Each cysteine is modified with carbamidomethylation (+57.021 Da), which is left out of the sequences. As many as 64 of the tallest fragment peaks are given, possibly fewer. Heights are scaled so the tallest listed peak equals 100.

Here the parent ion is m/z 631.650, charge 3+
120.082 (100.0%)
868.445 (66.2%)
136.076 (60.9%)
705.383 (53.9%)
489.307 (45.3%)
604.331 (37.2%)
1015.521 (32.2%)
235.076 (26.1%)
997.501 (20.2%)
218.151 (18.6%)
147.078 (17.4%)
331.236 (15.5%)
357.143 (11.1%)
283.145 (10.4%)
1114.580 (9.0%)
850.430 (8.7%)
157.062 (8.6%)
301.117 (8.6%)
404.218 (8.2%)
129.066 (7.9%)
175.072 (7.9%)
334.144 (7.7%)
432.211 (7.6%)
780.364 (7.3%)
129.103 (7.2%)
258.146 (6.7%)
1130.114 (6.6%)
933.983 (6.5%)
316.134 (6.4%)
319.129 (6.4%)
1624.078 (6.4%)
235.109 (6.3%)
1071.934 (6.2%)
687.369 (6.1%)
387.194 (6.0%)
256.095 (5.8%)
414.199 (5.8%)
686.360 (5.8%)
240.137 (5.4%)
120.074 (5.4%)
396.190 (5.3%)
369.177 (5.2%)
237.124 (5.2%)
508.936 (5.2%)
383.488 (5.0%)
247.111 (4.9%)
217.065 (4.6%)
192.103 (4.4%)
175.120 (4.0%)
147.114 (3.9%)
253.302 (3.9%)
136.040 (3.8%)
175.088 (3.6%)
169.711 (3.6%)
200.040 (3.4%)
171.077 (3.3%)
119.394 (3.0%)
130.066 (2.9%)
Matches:
1. SSSGILSM[Oxidation]VFYTDSAIAK (0.99)
Modifications: oxidation on M8 | Chemical formula: C83H133N19O29S | Backbone bonds with an ion: 12 of 17 | Protein's organism: Homo sapiens | Measured neutral mass: 1891.928 Da | Order not shown by the fragments: S3-G4, L6-M8, S14-A15
Fragment matches: [(147.114, "y1"), (218.151, "y2"), (331.236, "y3"), (489.307, "y5"), (604.331, "y6"), (705.383, "y7"), (868.445, "y8"), (1015.521, "y9"), (1114.580, "y10"), (175.072, "b2"), (319.129, "b4"), (432.211, "b5"), (129.103, "y1-H2O"), (687.369, "y7-H2O"), (850.430, "y8-H2O"), (997.501, "y9-H2O"), (157.062, "b2-H2O"), (301.117, "b4-H2O"), (414.199, "b5-H2O"), (147.078, "a2"), (404.218, "a5"), (217.065, "int. SM[Oxidation]-H2O"), (235.076, "int. SM[Oxidation]"), (240.137, "int. SGI-H2O"), (247.111, "int. M[Oxidation]V"), (258.146, "int. SGI"), (316.134, "int. SM[Oxidation]V-H2O"), (334.144, "int. SM[Oxidation]V"), (120.082, "imm. F"), (136.076, "imm. Y")]

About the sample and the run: The sample was taken from Homo sapiens. Protease for the digest: trypsin. MS/MS fragmentation: HCD.